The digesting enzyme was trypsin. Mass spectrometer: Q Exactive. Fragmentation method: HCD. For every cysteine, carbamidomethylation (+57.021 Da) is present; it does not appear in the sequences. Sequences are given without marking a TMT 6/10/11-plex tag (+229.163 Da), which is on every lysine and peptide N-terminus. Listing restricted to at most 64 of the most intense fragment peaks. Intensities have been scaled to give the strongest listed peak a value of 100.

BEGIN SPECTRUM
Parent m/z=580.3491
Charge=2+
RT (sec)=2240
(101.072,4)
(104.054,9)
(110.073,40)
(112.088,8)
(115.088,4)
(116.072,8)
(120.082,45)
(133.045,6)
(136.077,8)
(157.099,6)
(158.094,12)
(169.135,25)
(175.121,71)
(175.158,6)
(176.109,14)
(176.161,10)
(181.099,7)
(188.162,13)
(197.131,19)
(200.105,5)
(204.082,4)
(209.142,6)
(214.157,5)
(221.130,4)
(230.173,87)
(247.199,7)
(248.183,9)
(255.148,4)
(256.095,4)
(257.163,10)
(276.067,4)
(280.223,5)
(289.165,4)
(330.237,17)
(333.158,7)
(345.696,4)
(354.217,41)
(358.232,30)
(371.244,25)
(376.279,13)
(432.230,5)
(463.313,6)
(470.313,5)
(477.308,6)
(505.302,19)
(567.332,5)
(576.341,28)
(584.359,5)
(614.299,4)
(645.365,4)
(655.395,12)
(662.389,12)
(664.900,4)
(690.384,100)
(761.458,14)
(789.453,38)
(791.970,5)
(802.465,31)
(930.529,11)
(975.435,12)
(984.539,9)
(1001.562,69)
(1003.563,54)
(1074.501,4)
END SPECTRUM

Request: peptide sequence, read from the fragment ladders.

The precursor, m/z 580.3491 with charge state 2+, has neutral mass 1158.684 Da.

The y series is read from the C-terminus and starts from water plus a proton (19.018):
y1 175.121: +156.103 = R
y3 371.244: +196.123 = possibly P + V (order not shown)
y4 470.313: +99.069 = V
y5 584.359: +114.046 = N
y6 655.395: +71.036 = A
y7 802.465: +147.070 = F
Interval from the last y ion to the full peptide (MH+): 357.23 = Q with the terminal +229.16

b series, reading in from the N-terminus, initial value a proton (1.007):
b1 358.232: +357.225 = Q with the terminal +229.16
b2 505.302: +147.070 = F
b3 576.341: +71.039 = A
b4 690.384: +114.043 = N
b5 789.453: +99.069 = V
Remainder from the last b ion to MH+ minus water: 352.23 = a stretch that the mass alone does not identify

Result: QFANV[gap 196.123]R, incomplete where a mass is shown.

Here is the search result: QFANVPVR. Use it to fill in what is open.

PV weighs 196.121, for the gap of 196.123.
Total: 1158.671 Da calculated, 1158.684 Da from the precursor.

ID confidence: confident
What each peak is: 175.121 y1, 371.244 y3, 470.313 y4, 584.359 y5, 655.395 y6, 802.465 y7, 358.232 b1, 505.302 b2, 576.341 b3, 690.384 b4, 789.453 b5, 158.094 y1-NH3, 257.163 y2-NH3, 354.217 y3-NH3, 567.332 y5-NH3, 330.237 a1, 477.308 a2, 662.389 a4, 761.458 a5, 169.135 int VP-CO, 197.131 int VP, 333.158 int FAN, 432.230 int FANV, 101.072 imm. Q, 112.088 imm. R-NH3, 120.082 imm. F, 230.173 tag ion